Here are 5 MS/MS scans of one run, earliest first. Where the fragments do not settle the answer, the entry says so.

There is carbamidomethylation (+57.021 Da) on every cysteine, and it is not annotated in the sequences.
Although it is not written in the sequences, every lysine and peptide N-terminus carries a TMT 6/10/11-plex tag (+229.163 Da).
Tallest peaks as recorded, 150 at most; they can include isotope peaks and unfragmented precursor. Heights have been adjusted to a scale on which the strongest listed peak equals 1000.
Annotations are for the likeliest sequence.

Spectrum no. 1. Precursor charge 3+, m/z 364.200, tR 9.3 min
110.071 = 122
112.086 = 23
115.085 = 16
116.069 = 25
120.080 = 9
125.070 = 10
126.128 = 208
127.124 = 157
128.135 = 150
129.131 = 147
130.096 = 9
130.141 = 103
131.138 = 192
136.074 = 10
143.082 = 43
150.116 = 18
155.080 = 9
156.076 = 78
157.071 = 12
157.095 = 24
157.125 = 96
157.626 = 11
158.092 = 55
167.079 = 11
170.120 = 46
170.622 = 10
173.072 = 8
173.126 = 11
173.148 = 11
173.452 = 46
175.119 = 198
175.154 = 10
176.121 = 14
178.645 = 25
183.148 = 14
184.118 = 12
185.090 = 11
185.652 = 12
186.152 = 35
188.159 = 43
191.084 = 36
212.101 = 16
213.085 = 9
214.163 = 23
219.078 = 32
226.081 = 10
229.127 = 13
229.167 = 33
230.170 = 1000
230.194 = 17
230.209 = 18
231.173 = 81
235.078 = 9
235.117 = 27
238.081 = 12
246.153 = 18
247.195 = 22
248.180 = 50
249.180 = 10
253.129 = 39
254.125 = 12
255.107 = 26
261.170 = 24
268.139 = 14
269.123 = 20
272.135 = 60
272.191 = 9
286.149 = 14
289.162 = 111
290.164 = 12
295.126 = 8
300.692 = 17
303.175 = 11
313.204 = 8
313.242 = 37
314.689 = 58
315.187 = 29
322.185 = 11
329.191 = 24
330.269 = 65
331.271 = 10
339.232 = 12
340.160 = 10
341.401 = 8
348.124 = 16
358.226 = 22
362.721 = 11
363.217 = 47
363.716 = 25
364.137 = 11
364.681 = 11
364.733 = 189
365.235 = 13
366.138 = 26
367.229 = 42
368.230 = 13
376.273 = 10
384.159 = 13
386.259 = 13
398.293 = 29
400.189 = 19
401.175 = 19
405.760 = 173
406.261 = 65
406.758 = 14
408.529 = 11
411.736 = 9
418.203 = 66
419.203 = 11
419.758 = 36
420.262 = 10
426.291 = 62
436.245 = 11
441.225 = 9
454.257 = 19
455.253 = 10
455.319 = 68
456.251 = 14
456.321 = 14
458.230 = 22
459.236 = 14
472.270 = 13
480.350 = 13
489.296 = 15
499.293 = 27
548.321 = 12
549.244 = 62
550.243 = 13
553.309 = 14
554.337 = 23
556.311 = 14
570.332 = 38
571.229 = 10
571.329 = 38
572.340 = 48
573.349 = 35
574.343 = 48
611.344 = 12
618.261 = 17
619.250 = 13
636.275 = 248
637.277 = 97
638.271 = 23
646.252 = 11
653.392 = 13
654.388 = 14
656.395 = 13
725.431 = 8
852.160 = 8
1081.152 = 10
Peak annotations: none made
Candidate: unknown

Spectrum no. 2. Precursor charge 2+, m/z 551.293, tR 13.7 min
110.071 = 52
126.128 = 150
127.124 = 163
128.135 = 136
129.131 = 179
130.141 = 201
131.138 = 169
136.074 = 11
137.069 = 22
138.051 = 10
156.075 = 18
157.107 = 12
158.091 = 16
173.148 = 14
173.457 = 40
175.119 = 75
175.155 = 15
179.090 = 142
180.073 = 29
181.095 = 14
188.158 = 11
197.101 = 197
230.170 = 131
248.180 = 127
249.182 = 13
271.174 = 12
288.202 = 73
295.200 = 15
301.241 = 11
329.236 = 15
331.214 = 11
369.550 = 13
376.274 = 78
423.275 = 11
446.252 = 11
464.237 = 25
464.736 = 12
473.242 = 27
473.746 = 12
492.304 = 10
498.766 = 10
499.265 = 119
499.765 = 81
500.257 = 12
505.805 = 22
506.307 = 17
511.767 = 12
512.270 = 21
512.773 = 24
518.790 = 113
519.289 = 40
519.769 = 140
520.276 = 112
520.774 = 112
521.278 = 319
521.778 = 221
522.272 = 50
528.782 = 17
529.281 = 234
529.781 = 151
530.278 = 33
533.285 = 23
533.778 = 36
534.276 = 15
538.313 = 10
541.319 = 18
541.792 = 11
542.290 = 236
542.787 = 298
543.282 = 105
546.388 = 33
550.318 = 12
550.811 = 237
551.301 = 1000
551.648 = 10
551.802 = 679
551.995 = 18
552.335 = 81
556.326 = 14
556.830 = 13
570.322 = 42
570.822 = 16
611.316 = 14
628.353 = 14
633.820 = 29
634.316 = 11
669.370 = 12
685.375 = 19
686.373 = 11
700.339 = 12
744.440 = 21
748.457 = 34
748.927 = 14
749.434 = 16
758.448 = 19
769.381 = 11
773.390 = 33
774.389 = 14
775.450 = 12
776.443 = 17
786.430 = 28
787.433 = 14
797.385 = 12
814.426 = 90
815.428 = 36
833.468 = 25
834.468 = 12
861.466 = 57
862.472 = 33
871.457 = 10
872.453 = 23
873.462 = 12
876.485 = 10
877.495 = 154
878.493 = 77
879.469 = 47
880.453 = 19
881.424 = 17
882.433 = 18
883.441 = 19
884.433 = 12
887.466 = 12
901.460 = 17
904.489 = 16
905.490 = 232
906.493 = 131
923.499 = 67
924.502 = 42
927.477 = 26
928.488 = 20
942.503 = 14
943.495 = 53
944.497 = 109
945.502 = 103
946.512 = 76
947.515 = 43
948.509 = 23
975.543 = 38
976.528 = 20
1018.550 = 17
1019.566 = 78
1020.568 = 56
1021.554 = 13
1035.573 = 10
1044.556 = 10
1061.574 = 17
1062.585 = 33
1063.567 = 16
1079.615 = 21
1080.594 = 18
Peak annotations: none made
Candidate: unidentified

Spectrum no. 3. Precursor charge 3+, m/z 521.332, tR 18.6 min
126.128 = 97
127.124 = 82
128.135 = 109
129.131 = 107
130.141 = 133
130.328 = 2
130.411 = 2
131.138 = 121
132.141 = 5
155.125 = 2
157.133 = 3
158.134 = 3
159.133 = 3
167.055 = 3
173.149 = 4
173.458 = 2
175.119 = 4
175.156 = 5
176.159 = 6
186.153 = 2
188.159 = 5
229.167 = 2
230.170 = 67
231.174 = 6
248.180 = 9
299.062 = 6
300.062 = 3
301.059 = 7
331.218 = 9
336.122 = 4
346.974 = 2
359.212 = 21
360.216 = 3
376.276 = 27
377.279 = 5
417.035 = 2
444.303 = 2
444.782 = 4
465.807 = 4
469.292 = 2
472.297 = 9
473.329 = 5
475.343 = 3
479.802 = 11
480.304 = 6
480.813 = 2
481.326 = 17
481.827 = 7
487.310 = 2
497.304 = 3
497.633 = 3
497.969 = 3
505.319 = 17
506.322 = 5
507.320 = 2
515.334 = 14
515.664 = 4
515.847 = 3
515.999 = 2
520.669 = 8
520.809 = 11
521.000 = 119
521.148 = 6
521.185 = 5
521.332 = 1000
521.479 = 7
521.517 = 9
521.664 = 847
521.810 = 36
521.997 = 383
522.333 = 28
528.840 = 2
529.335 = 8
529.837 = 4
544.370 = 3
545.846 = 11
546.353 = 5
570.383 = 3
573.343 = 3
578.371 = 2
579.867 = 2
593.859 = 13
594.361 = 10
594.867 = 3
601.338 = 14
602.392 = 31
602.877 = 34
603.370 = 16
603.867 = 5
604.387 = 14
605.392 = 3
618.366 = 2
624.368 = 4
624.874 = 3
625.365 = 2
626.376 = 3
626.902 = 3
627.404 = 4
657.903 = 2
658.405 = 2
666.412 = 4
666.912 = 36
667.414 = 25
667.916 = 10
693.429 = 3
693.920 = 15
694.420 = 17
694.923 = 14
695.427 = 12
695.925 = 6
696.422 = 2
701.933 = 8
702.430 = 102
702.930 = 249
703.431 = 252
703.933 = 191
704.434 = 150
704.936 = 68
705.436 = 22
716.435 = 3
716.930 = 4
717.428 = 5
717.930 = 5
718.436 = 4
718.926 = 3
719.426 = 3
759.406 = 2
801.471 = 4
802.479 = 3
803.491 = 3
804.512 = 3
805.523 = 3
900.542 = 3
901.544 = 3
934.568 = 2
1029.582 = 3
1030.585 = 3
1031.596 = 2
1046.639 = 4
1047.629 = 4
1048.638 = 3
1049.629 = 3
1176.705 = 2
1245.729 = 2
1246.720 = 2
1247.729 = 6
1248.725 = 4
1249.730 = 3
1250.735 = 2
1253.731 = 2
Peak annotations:
ion	m/z
y(1)+	376.276
y(2)+	505.319
y(3)+	604.387
y(4)++	481.326
y(5)++	545.846
y(6)++	602.392
b(1)+	359.212
b(2)+	472.297
b(3)+	601.338
b(4)++	479.802
b(5)++	529.335
b(6)++	593.859
y(2)-H2O+	487.310
a(1)+	331.218
a(2)+	444.303
a(3)+	573.343
precursor+++	521.332
whole tag	230.170
reporter ion	126.128
reporter ion	127.124
reporter ion	128.135
reporter ion	129.131
reporter ion	130.141
reporter ion	131.138
reporter ion M+1	132.141
whole tag M+1	231.174
b(1)+ M+1	360.216
y(1)+ M+1	377.279
b(4)++ M+1	480.304
y(4)++ M+1	481.827
y(2)+ M+1	506.322
y(2)+ M+2	507.320
precursor+++ M+1	521.664
precursor+++ M+2	521.997
precursor+++ M+3	522.333
b(5)++ M+1	529.837
y(5)++ M+1	546.353
b(6)++ M+1	594.361
b(6)++ M+2	594.867
y(3)+ M+1	605.392
Candidate: ELEKVEK
Est. probability: 90%

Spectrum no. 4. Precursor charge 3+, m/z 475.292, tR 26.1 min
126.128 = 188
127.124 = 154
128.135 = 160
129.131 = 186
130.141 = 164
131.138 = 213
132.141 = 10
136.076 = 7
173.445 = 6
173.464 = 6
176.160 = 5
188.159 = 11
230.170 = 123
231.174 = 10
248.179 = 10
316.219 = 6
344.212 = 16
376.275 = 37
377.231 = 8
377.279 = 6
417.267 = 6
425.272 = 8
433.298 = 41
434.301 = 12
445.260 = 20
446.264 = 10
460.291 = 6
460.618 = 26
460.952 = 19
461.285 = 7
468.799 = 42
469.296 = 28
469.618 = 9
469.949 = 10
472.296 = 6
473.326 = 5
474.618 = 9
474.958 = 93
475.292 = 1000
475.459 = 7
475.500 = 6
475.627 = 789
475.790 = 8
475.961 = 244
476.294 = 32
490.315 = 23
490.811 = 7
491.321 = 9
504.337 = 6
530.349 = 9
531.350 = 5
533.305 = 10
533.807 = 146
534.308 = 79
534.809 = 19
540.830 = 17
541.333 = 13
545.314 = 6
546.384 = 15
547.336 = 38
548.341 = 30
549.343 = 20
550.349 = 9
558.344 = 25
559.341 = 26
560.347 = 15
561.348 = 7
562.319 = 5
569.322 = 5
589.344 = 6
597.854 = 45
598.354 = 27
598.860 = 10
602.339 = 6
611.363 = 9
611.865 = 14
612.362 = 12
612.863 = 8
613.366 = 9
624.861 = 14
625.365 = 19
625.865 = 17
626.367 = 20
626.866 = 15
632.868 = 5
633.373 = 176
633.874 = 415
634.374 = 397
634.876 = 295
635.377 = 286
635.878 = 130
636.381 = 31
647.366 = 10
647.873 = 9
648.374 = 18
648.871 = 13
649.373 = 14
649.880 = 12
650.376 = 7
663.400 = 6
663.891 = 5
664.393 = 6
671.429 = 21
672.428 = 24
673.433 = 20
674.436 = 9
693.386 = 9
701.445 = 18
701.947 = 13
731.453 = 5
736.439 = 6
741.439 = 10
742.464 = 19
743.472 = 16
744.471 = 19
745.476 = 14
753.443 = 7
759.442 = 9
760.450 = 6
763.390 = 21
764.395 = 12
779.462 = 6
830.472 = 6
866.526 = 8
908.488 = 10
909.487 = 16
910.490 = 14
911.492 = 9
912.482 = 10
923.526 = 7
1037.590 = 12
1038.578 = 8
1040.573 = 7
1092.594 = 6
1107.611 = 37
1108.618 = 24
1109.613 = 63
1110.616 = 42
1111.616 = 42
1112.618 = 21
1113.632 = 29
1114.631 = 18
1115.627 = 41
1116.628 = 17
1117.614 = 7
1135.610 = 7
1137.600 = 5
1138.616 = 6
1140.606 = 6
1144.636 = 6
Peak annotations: none made
Candidate: no confident match

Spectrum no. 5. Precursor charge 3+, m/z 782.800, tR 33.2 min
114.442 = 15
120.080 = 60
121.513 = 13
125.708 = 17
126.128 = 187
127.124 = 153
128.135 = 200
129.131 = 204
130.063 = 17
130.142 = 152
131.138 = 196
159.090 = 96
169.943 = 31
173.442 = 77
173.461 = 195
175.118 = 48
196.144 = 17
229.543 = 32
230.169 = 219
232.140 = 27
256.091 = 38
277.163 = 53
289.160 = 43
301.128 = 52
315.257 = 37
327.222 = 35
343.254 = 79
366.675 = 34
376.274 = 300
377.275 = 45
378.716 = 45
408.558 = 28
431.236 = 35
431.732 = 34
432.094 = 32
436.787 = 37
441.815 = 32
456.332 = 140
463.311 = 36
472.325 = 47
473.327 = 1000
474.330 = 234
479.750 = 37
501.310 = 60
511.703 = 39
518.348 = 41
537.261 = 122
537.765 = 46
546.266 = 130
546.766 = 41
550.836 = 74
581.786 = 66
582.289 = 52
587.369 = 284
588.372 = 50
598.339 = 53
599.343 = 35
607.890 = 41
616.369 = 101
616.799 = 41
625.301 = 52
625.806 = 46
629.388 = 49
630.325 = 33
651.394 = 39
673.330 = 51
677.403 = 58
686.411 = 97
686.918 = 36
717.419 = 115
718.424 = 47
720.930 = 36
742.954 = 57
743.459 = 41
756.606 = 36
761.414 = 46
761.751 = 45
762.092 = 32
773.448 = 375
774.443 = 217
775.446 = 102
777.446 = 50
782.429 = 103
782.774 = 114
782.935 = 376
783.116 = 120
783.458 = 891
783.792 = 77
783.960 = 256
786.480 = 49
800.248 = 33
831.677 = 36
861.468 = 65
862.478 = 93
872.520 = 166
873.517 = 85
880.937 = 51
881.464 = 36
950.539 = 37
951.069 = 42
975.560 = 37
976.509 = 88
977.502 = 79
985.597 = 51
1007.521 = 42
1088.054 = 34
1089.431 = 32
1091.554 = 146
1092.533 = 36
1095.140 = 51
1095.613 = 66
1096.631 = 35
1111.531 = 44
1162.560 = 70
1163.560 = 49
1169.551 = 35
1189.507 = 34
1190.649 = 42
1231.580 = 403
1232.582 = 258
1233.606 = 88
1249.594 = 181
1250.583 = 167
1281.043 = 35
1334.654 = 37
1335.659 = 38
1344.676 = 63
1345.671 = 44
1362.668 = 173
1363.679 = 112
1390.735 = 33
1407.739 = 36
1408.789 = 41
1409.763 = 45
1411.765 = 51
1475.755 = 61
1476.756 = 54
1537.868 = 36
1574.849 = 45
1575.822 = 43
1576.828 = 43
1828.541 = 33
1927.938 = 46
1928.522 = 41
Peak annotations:
ion	m/z
y(1)+	376.274
y(3)+	518.348
y(6)+	862.478
y(7)+	975.560
b(4)++	436.787
b(5)++	501.310
b(6)++	550.836
b(9)++	686.411
b(10)++	742.954
b(11)++	786.480
b(14)++	950.539
y(4)-H2O+	629.388
b(9)-H2O++	677.403
whole tag	230.169
reporter ion	126.128
reporter ion	127.124
reporter ion	128.135
reporter ion	129.131
reporter ion	130.142
reporter ion	131.138
y(1)+ M+1	377.275
b(9)++ M+1	686.918
b(10)++ M+1	743.459
Candidate: GLKDEVLSALSQEAAK
Est. probability: 80%
Probably co-isolated: LICTGSDDASLIVWNPK [z=3] - y(2)+ 473.327, y(3)+ 587.369, b(3)+ 616.369, y(4)+ 773.448, b(6)+ 861.468, y(5)+ 872.520, y(6)+ 985.597, b(9)+ 1162.560, b(10)+ 1249.594, b(11)+ 1362.668, b(12)+ 1475.755

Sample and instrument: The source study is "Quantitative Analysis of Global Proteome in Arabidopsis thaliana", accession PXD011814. The sample was taken from Arabidopsis thaliana. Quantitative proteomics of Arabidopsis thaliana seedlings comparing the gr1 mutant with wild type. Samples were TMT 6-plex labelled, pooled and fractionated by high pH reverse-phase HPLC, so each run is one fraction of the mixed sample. Conditions of this sample: material: seedling. Protease used: trypsin. Fragment spectra were generated by HCD and measured on Q Exactive.